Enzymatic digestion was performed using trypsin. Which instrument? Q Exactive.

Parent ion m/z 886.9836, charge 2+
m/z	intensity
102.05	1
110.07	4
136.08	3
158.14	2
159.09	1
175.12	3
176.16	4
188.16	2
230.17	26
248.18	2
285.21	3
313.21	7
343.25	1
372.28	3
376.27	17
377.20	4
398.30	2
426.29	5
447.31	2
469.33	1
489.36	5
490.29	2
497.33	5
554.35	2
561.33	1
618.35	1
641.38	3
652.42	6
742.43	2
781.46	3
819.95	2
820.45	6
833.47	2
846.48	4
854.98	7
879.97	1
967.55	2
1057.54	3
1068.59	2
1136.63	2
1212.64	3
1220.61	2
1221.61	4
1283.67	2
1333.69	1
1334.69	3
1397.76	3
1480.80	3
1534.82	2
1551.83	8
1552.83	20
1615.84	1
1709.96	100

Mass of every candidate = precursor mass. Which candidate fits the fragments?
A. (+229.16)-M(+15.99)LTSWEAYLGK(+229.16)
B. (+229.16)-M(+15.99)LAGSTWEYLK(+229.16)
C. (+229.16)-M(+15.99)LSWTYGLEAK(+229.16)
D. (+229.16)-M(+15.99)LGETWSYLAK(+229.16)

(+229.16)-M(+15.99)LAGSTWEYLK(+229.16), candidate B.

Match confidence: confident
Matched peaks: 102.05 imm(E); 136.08 imm(Y); 159.09 imm(W); 230.17 whole tag; 376.27 y1; 377.20 b1; 426.29 b2-CH4SO; 489.36 y2; 490.29 b2; 497.33 b3-CH4SO; 554.35 b4-CH4SO; 561.33 b3; 618.35 b4; 641.38 b5-CH4SO; 652.42 y3; 742.43 b6-CH4SO; 781.46 y4; 854.98 prec-CH4SO(2+); 967.55 y5; 1057.54 b8-CH4SO; 1068.59 y6; 1212.64 y8; 1220.61 b9-CH4SO; 1283.67 y9; 1333.69 b10-CH4SO